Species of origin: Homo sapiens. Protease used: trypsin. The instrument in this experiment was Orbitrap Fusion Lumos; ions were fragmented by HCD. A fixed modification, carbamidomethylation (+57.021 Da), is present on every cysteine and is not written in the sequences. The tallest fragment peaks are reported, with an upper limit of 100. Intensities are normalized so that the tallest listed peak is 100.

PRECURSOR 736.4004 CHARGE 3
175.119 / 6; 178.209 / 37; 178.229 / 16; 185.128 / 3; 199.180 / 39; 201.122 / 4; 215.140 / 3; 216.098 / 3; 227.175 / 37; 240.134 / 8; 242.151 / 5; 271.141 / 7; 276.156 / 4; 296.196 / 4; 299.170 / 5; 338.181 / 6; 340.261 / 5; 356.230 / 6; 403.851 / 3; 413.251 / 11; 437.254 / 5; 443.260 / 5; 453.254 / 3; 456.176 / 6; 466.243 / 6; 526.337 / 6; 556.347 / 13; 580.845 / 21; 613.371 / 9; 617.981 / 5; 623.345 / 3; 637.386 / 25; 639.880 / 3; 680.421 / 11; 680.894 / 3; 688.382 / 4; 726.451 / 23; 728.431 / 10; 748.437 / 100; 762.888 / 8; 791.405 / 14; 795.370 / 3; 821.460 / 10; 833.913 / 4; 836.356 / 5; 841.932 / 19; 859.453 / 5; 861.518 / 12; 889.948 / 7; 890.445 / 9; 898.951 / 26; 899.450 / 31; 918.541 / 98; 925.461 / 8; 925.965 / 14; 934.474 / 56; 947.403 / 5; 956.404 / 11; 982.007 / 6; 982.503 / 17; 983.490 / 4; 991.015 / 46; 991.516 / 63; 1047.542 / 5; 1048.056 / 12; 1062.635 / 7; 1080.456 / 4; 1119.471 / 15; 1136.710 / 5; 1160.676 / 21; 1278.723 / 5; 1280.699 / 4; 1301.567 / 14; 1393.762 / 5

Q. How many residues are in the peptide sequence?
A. Residues: 19.

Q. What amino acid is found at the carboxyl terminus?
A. Arginine (R).

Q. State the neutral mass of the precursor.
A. It is 2206.179 Da, since (m/z − 1.00728) × 3 gives that value.

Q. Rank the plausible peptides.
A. ILIANTGMDTDKIK(+114.04)IFGSR
Match confidence: 0.90
Runners-up: ILIANTGMDTDK(+114.04)IKIFGSR 0.05
The fragments leave the site open.

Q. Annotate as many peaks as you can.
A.
175.119: y1
199.180: a2
227.175: b2
299.170: int IAN
340.261: b3
466.243: y4
688.382: y11-H2O^2+
762.888: y12^2+
791.405: y13^2+
821.460: y6
841.932: y14^2+
889.948: y15-H2O^2+
890.445: y15-NH3^2+
898.951: y15^2+
899.450: y15^2+ 13C
925.461: y16-H2O^2+
925.965: y16-NH3^2+
934.474: y16^2+
982.007: y17-H2O^2+
982.503: y17-NH3^2+
991.015: y17^2+
991.516: y17^2+ 13C
1047.542: y18^2+
1062.635: y8
1278.723: y10
1393.762: y11

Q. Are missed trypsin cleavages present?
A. Missed sites: 1, after K12.

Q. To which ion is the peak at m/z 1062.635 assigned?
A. The ion y8 accounts for m/z 1062.635: the last 8 residues (KIKIFGSR), charge 1+.